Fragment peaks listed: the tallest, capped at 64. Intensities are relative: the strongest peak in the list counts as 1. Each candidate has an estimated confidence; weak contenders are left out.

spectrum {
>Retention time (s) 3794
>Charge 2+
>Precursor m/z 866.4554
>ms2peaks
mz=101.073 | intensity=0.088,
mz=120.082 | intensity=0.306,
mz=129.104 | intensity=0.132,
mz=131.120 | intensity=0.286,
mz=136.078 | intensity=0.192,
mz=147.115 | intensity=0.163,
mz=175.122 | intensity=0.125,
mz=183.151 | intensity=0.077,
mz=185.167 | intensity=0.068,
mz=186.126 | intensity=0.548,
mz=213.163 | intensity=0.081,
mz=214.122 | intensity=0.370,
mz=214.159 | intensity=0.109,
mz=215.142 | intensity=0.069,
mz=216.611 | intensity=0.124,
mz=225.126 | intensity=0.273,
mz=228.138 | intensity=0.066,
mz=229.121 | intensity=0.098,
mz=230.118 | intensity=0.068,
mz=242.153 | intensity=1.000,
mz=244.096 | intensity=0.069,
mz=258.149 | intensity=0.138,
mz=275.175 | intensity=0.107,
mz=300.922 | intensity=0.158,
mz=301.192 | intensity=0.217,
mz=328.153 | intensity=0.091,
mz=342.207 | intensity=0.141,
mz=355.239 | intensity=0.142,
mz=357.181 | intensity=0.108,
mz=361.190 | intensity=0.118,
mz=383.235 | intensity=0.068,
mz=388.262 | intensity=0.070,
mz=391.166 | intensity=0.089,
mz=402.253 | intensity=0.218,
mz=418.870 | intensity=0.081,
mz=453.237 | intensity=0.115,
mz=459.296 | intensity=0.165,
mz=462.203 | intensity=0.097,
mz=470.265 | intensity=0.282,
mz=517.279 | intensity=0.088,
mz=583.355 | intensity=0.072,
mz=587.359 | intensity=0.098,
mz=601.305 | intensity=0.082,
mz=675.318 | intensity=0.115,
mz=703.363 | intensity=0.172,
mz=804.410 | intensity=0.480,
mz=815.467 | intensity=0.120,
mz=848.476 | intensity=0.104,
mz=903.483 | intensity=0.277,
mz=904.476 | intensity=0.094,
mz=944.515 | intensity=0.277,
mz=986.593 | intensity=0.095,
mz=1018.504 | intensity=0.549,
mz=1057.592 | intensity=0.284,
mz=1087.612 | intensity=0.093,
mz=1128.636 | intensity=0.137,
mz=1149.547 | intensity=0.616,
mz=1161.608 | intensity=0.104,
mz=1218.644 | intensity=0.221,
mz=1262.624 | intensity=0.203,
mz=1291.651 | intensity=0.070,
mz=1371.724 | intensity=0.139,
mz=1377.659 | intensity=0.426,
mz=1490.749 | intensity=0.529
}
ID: IQLDLMDVTWDNLR [secure]
Modified residues: none
Chemical formula: C76H122N20O24S
Theoretical neutral mass: 1730.8662 Da
Matched intensity: 51%
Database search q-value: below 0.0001
Source protein: ATP-dependent helicase/nuclease subunit A (addA, A0ABS7V3R5)
Position in protein: 264-277
Order not fixed by the main ion series: I1-Q2, N12-L13
Identified fragments:
101.073,imm(Q)
175.122,y1
214.159,a2
225.126,b2-NH3
228.138,internal NL
229.121,internal LD
242.153,b2
342.207,internal LDL
355.239,b3
357.181,internal QLD
402.253,y3
453.237,b4-NH3
470.265,b4
517.279,y4
583.355,b5
703.363,y5
804.410,y6
903.483,y7
1018.504,y8
1149.547,y9
1262.624,y10
1377.659,y11
1490.749,y12

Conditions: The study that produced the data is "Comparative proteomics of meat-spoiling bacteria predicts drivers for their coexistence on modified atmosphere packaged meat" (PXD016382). Conditions of this sample: material: bacterial cells; medium: meat simulation medium; time: exponential growth phase. Cleavage enzyme: trypsin. Mass spectrometer: Q Exactive HF-X. Fragmentation method: HCD.